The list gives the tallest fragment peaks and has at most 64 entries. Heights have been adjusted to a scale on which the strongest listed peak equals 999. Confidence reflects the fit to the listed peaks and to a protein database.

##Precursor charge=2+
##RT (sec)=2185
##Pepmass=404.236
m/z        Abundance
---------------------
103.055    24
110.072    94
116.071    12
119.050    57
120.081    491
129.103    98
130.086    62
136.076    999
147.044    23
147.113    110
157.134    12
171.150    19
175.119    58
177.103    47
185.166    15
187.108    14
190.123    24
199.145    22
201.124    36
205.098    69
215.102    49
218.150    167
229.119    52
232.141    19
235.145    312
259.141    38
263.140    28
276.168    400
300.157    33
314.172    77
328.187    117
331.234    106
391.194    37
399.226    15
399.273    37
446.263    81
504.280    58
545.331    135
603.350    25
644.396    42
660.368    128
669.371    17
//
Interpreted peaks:
147.113,y1
218.150,y2
331.234,y3
446.263,y4
545.331,y5
644.396,y6
263.140,b2
129.103,y1-18
130.086,y1-17
201.124,y2-17
235.145,a2
171.150,int VV-28
187.108,int VD-28
199.145,int VV
215.102,int VD
229.119,int DL
300.157,int DLA
314.172,int VVD
328.187,int VDL
399.226,int VDLA
136.076,imm. Y
Match: YVVDLAK
P(correct): 99%
Could also be: none
PTMs: none
Elemental formula: C38H62N8O11
Calculated mass: 806.4538 Da
Share of listed intensity explained: 60%
Backbone bonds with an ion: 6 of 6
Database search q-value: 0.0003
From protein: (R)-2-hydroxyglutaryl-CoA dehydratase subunit beta (hgdB, A0A0B7GRP3)
Location: 309-315
Precursor neutral mass: 806.457 Da
Likely also present: FGVIDTR, 2+, precursor 404.22. Ions: y1 175.119, b2 205.098, y2 276.168, y3 391.194, y4 504.280, y5 603.350, y6 660.368

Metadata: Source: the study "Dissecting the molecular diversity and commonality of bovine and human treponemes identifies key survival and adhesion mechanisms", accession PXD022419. The sample: material: cell pellet. Proteolysis: trypsin. MS instrument: Q Exactive.